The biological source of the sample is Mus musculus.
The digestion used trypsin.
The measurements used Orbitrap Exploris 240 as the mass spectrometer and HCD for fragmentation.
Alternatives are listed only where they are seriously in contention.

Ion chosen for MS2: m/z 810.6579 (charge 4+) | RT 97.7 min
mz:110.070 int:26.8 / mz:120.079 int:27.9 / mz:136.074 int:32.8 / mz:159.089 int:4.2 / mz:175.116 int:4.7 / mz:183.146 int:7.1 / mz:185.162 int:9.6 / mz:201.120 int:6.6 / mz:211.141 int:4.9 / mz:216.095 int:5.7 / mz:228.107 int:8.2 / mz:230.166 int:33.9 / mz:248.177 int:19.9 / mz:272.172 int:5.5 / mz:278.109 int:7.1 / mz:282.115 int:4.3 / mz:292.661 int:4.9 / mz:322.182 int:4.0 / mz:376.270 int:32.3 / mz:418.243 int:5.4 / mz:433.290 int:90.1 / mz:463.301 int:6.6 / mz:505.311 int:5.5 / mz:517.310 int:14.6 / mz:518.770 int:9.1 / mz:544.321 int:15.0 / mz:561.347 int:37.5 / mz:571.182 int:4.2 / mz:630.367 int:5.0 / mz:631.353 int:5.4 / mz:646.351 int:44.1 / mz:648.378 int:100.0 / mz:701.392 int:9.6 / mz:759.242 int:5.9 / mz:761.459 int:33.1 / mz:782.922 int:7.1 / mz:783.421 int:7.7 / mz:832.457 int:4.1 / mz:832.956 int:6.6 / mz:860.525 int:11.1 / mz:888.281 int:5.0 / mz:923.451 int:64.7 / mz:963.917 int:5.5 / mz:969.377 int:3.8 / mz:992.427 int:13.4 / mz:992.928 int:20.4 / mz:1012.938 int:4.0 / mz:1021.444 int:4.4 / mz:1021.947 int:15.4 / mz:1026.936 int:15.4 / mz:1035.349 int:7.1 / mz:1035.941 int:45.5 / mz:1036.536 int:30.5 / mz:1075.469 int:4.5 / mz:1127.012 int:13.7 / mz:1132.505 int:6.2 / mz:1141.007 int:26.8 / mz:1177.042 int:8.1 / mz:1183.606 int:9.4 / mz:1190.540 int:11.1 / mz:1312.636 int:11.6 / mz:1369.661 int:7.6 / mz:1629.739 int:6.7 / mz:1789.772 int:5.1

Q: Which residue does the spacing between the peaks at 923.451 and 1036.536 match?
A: gap=113.085; residue=leucine or isoleucine (L/I); residue mass=113.084

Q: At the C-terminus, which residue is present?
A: Lysine, K.

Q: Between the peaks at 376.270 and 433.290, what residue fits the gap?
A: The peaks are 57.020 apart, matching glycine (G) with residue mass 57.021.

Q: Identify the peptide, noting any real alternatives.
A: [+229.1629]-STVEYNIFEGMEC[+57.0215]HGSPLVVISQGK[+229.1629]
Posterior probability: 0.99

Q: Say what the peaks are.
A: 648.378 = y4, 433.290 = y2, 923.451 = b6, 1035.941 = b16++, 646.351 = b4, 561.347 = y3, 230.166 = tag ion, 761.459 = y5, 136.074 = imm Y, 376.270 = y1, 1036.536 = b7, 120.079 = imm F, 1141.007 = b18++, 110.070 = imm H, 992.928 = b15++ 13C, 1026.936 = b16-H2O++, 544.321 = y3-NH3, 517.310 = b3, 992.427 = b15++, 1312.636 = b9, 1190.540 = b19++, 860.525 = y6, 1183.606 = b8, 1369.661 = b10, 183.146 = int(PL-CO), 278.109 = int(YN), 1629.739 = b12, 201.120 = int(TV), 1132.505 = b18-NH3++, 216.095 = int(SQ), 963.917 = b14++, 631.353 = y4-NH3, 418.243 = b2, 1789.772 = b13, 630.367 = y4-H2O, 211.141 = int(PL), 1075.469 = b17-H2O++, 282.115 = int(HGS)